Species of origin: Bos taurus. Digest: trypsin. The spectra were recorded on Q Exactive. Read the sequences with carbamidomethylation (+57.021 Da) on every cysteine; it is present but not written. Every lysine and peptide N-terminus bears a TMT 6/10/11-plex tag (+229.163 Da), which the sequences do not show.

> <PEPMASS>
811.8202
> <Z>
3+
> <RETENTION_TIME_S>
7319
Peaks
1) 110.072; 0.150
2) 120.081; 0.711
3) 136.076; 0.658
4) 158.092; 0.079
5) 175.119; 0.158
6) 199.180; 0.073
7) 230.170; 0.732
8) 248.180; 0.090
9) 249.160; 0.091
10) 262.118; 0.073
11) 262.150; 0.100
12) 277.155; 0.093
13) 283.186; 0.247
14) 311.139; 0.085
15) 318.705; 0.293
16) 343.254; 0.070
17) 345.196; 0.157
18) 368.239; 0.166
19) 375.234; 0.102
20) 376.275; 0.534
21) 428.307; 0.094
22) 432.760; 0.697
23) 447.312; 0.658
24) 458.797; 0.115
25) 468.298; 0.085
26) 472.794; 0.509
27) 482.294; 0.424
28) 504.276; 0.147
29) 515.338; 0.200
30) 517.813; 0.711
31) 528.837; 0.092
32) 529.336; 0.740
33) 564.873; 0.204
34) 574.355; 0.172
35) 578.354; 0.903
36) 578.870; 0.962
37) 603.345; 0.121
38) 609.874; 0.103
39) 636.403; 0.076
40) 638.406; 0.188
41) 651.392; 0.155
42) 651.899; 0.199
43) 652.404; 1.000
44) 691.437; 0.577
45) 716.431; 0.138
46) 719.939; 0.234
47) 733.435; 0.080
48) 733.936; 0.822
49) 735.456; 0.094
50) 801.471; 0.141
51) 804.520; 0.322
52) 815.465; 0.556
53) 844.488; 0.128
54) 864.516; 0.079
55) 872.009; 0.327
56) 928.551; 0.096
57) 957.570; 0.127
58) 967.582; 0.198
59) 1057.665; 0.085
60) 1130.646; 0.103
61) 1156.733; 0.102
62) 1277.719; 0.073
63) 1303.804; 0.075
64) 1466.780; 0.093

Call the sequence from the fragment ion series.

Precursor (3+) at m/z 811.8202: neutral mass 2432.439 Da.

y ladder from the C-terminus, baseline water + proton = 19.018:
y1 376.275: +357.257 = K(+229.16)
y2 447.312: +71.037 = A
y3 578.354: +131.042 = M
y4 691.437: +113.083 = L/I
y5 804.520: +113.083 = L/I
y6 967.582: +163.062 = Y
y7 1130.646: +163.064 = Y
y8 1277.719: +147.073 = F
Remaining mass between the last y ion and MH+: 1155.73 = a stretch that the mass alone does not identify

We read the b series from the N-terminus, starting from a proton (1.007):
b1 345.196: +344.189 = D with the terminal +229.16
b ion 1057.665: +712.469 = a stretch that the mass alone does not identify
b ion 1156.733: +99.068 = V
b ion 1303.804: +147.071 = F

Partial sequence: D{712.469}VFYYLLMAK. Each L may be isoleucine.

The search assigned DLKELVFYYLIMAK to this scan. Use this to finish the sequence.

712.469 Da is LK[+229.1629]EL, whose residues add up to 712.469.
Whole peptide: calculated 2432.436 Da, measured 2432.439.

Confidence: 99%
Annotation: 120.081 = immonium F, 136.076 = immonium Y, 230.170 = tag ion, 249.160 = internal YL-CO, 277.155 = internal YL, 311.139 = internal FY, 345.196 = b1, 376.275 = y1, 447.312 = y2, 472.794 = b4^2, 529.336 = b5^2, 578.354 = y3, 578.870 = b6^2, 652.404 = b7^2, 691.437 = y4, 733.936 = b8^2, 804.520 = y5, 815.465 = b9^2, 872.009 = b10^2, 928.551 = b11^2, 967.582 = y6, 1057.665 = b5, 1130.646 = y7, 1156.733 = b6, 1277.719 = y8, 1303.804 = b7